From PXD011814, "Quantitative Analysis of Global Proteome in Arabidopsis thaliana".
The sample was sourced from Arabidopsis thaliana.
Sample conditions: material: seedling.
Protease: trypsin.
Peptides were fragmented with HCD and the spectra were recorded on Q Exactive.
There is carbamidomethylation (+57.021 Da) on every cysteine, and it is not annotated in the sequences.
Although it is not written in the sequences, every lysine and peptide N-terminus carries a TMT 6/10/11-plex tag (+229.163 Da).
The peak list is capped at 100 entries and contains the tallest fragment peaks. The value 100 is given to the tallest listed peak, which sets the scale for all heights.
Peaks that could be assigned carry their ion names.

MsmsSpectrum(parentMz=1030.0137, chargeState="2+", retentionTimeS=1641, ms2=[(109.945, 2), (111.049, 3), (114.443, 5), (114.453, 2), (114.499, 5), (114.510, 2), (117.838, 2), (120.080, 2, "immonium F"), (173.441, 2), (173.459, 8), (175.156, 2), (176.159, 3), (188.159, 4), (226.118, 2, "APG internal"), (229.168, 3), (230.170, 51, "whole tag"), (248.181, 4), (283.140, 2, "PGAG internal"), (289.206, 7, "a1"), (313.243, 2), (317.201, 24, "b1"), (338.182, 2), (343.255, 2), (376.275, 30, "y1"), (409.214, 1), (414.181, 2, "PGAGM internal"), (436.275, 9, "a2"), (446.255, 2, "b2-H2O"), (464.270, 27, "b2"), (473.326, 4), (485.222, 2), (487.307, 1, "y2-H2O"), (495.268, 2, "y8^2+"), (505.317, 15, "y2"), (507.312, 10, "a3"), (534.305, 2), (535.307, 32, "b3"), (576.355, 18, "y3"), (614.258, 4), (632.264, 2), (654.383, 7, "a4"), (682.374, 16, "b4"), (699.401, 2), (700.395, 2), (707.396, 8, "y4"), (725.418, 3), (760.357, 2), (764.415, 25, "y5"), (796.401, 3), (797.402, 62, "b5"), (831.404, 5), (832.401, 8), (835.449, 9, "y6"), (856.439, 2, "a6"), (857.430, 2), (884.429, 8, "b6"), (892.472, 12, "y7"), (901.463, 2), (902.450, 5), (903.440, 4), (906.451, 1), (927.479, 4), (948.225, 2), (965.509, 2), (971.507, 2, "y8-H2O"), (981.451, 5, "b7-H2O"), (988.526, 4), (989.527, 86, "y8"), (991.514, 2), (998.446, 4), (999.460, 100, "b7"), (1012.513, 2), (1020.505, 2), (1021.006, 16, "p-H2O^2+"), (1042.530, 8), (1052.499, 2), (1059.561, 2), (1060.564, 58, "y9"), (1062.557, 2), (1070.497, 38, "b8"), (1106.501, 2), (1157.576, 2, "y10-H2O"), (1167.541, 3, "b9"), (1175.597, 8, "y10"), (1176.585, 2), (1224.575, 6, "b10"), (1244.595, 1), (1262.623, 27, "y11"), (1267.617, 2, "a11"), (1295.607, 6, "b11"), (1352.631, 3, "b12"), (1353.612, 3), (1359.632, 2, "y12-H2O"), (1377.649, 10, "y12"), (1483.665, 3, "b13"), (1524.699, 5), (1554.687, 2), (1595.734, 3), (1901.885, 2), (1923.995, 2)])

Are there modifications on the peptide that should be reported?
No, there is none to report.

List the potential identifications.
SFAFDSDAPGAGMAEK - 99%

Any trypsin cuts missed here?
It has none.

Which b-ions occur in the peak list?
b1, b2, b3, b4, b5, b6, b7, b8, b9, b10, b11, b12 and b13.